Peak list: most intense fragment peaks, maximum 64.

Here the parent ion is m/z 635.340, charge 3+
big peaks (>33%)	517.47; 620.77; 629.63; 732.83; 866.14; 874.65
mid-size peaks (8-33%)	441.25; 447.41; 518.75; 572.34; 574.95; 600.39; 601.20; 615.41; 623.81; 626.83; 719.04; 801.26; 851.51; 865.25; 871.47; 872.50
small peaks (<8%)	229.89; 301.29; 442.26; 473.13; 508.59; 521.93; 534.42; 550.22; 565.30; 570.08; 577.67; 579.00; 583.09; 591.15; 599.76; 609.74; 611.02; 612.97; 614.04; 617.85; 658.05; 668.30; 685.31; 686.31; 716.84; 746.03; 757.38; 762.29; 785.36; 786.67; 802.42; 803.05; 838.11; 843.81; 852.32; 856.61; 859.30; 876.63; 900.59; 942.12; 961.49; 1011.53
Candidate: [TMT6plex]-ALSAIADLLTNEHER with a sodium ion in place of a proton (+21.982 Da) (unlocalised)
Match confidence: fairly confident
Protein's organism: Homo sapiens; Measured neutral mass: 1902.998 Da
Interpreted peaks: [(732.83, "b12++"), (629.63, "prec-H2O+++"), (801.26, "b13++"), (865.25, "b14++"), (441.25, "y3"), (447.41, "b7++"), (574.95, "y9++"), (572.34, "b4"), (746.03, "y13++"), (1011.53, "y8"), (442.26, "y3 iso1"), (301.29, "b1"), (685.31, "b5"), (785.36, "y6")]

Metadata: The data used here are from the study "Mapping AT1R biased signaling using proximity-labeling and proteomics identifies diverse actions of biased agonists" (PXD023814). In terms of species, the sample is from Homo sapiens. Experimental condition: material: cells (streptavidin-enriched proximity-labeled proteins); genotype: doxycycline-inducible AT1R-APEX overexpression; extract: biotin-streptavidin enrichment; method: TMT multiplexed labeling, Orbitrap. The enzyme used for digestion was trypsin. Fragmentation mode: CID. Fragment tolerance: 0.5 m/z.